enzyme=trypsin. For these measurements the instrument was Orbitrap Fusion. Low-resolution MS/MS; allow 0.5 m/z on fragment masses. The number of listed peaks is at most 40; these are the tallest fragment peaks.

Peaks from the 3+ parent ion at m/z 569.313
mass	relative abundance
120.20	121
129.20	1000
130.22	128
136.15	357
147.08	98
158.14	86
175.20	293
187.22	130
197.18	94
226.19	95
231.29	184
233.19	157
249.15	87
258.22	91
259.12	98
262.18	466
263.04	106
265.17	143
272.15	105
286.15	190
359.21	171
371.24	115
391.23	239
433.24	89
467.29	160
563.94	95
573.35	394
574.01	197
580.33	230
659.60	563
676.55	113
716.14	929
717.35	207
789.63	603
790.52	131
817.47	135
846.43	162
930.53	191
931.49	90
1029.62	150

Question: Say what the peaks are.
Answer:
  175.20 y1 +R
  262.18 y2 +S
  391.23 y3 +E
  573.35 y10^2+
  659.60 y12^2+ +GD
  716.14 y13^2+ +L
  789.63 y14^2+ +F
  158.14 y1-NH3
  930.53 y8-NH3
  258.22 b2-H2O
  259.12 b2-NH3
  371.24 b3-H2O or b7-H2O^2+
  120.20 immonium F
  931.49 y8-NH3 isotope

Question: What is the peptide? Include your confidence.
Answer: KFLGDVVLTARDESR
Confidence: 0.99